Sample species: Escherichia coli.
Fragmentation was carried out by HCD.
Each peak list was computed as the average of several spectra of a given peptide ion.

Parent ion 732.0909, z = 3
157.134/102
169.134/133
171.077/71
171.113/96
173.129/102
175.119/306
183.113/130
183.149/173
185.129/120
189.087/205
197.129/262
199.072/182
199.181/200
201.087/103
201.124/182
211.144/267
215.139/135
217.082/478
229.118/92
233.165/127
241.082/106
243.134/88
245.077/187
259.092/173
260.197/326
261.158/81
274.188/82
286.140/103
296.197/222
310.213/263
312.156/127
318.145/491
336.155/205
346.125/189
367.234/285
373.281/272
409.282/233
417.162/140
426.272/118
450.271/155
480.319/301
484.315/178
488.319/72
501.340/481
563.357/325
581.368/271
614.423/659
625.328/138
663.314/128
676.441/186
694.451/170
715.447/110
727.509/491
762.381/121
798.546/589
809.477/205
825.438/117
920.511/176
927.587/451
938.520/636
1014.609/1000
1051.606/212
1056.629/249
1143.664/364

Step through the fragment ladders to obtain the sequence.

With a charge of 3+, the precursor at m/z 732.0909 amounts to 2193.251 Da as a neutral molecule.

With water plus a proton (19.018) as the starting point, the y ladder from the C-terminus reads:
y2 260.197: +241.179 = a gap consistent with K + L/I
y3 373.281: +113.084 = L/I
y4 501.340: +128.059 = Q
y5 614.423: +113.083 = L/I
y6 727.509: +113.086 = L/I
y7 798.546: +71.037 = A
y8 927.587: +129.041 = E
y9 1056.629: +129.042 = E
y10 1143.664: +87.035 = S
Subtract the last y ion from the whole peptide (MH+): 1050.59 = an unresolved gap

Beginning at a proton (1.007), read the b ions from the N-terminus:
b2 211.144: +210.137 = a gap consistent with L/I + P
b3 310.213: +99.069 = V
b4 409.282: +99.069 = V
b5 480.319: +71.037 = A
b6 581.368: +101.049 = T
b7 694.451: +113.083 = L/I
b8 809.477: +115.026 = a mass that would fit D
b9 938.520: +129.043 = E
b10 1051.606: +113.086 = L/I

Combined: [210.137 Da]VVATL[115.026 Da]ELSEEALLQL[241.179 Da]. These steps give only the mass of each gap. Read L as L or I.

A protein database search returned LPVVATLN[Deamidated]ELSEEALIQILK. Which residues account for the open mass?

210.137 = LP (calculated 210.137)
115.026 = N[Deamidated] (calculated 115.027)
241.179 = LK (calculated 241.179)
The peptide's calculated mass is 2193.251 Da.

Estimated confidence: secure, 99%
Annotation:
  157.134 int. AL-CO
  169.134 int. PV-CO
  171.113 int. VA
  173.129 int. LS-CO
  183.113 int. LS-H2O
  183.149 a2
  185.129 int. AL
  189.087 int. SE-CO
  197.129 int. PV
  199.072 int. SE-H2O
  201.087 int. EA
  201.124 int. LS
  211.144 b2
  215.139 int. TL
  217.082 int. SE
  229.118 int. LN[Deamidated]
  241.082 int. EE-H2O
  243.134 int. EL
  245.077 int. N[Deamidated]E
  259.092 int. EE
  260.197 y2
  296.197 int. PVV
  310.213 b3
  346.125 int. SEE
  367.234 int. PVVA
  373.281 y3
  409.282 b4
  417.162 int. SEEA
  426.272 int. ALIQ
  480.319 b5
  484.315 y4-NH3
  501.340 y4
  563.357 b6-H2O
  581.368 b6
  614.423 y5
  676.441 b7-H2O
  694.451 b7
  727.509 y6
  798.546 y7
  809.477 b8
  920.511 b9-H2O
  927.587 y8
  938.520 b9
  1051.606 b10
  1056.629 y9
  1143.664 y10